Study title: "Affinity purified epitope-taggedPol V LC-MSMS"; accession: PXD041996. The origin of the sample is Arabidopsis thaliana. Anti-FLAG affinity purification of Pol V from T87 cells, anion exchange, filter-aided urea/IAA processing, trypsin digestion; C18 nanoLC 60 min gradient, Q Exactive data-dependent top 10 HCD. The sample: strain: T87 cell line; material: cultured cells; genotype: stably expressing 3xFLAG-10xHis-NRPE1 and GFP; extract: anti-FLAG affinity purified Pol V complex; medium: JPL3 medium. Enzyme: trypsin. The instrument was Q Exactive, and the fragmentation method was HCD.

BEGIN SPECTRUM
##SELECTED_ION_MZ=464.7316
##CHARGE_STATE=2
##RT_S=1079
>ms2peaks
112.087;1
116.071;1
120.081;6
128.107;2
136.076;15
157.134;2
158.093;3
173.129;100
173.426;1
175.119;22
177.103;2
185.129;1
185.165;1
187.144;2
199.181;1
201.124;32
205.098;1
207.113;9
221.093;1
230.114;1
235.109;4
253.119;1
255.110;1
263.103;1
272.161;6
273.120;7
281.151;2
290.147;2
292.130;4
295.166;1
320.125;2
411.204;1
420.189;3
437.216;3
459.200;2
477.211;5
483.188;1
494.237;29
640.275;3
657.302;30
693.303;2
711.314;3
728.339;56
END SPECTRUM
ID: SLAYGFDR
Confidence in the match: 0.99
Close rivals: none
Modified residues: none
Chemical formula: C42H61N11O13
Calculated mass: 927.4450 Da
Mass error: +3.9 ppm
Explained intensity: 95%
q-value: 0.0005
Specificity: one end was not made by the enzyme
Labelled peaks: 175.12: y1; 290.15: y2; 437.22: y3; 494.24: y4; 657.30: y5; 728.34: y6; 201.12: b2; 272.16: b3; 158.09: y1-NH3; 273.12: y2-NH3; 420.19: y3-NH3; 477.21: y4-NH3; 640.28: y5-NH3; 711.31: y6-NH3; 173.13: a2; 157.13: internal LA-CO; 177.10: internal GF-CO; 185.13: internal LA; 205.10: internal GF; 207.11: internal AY-CO; 221.09: internal YG; 235.11: internal AY; 263.10: internal FD; 292.13: internal AYG; 320.13: internal GFD; 483.19: internal YGFD; 112.09: immonium R-NH3; 120.08: immonium F; 136.08: immonium Y